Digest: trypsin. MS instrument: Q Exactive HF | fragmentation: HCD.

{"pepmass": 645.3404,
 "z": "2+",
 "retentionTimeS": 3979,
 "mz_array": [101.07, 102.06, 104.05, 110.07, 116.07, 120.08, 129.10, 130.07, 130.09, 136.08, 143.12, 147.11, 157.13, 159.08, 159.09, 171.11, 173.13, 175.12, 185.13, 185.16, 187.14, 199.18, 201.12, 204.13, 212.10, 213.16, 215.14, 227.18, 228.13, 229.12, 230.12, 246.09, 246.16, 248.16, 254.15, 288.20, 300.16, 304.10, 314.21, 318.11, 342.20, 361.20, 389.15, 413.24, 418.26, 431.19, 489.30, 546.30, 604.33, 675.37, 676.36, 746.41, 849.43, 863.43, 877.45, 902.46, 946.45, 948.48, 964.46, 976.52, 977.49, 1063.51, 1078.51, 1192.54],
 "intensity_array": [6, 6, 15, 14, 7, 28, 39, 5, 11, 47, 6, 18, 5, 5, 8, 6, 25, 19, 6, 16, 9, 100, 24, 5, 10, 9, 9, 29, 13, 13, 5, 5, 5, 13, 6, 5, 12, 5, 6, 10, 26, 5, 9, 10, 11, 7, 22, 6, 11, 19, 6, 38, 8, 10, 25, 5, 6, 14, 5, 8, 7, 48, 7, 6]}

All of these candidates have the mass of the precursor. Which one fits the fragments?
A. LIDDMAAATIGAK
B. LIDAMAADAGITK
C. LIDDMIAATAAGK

Option: B; peptide: LIDAMAADAGITK.

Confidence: 99%
Matched peaks:
* 147.11 = y1+
* 248.16 = y2+
* 418.26 = y4+
* 489.30 = y5+
* 604.33 = y6+
* 675.37 = y7+
* 746.41 = y8+
* 877.45 = y9+
* 948.48 = y10+
* 1063.51 = y11+
* 227.18 = b2+
* 342.20 = b3+
* 413.24 = b4+
* 129.10 = y1-H2O+
* 130.09 = y1-NH3+
* 199.18 = a2+
* 314.21 = a3+
* 143.12 = internal-GI-CO
* 171.11 = internal-GI
* 187.14 = internal-IT-CO
* 201.12 = internal-ID-CO
* 215.14 = internal-IT
* 229.12 = internal-ID
* 300.16 = internal-IDA
* 318.11 = internal-DAM
* 389.15 = internal-DAMA
* 104.05 = immonium M